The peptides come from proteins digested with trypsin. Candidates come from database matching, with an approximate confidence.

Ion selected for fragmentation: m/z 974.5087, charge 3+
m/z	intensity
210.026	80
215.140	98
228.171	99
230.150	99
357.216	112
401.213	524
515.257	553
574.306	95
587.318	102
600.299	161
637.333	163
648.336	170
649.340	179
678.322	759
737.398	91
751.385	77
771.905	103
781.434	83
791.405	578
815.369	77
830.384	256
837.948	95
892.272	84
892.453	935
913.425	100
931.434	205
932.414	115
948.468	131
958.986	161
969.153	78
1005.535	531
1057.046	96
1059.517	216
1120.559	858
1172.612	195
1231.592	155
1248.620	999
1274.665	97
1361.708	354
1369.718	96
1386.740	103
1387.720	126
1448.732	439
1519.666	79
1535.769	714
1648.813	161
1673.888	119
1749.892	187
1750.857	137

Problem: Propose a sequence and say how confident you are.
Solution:
* KVEQDTETKITISSLQDLTLYNPER [99%]

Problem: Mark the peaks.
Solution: 215.140: IT internal, 228.171: b2, 230.150: TK internal, 357.216: b3, 401.213: y3, 515.257: y4, 600.299: b5, 637.333: b11^2, 678.322: y5, 737.398: b13^2, 771.905: b14-H2O^2, 791.405: y6, 830.384: b7, 892.453: y7, 913.425: b8-H2O, 931.434: b8, 958.986: b17^2, 1005.535: y8, 1057.046: b19-H2O^2, 1059.517: b9, 1120.559: y9, 1172.612: b10, 1231.592: y10-NH3, 1248.620: y10, 1361.708: y11, 1369.718: b12-NH3, 1386.740: b12, 1448.732: y12, 1535.769: y13, 1673.888: b15, 1749.892: y15

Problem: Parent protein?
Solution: Insulin-like growth factor 2 mRNA-binding protein 1 (IGF2BP1, Q9NZI8), residues 301 to 325.

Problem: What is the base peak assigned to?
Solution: m/z 1248.620: y10, the last 10 residues (QDLTLYNPER), charge 1+.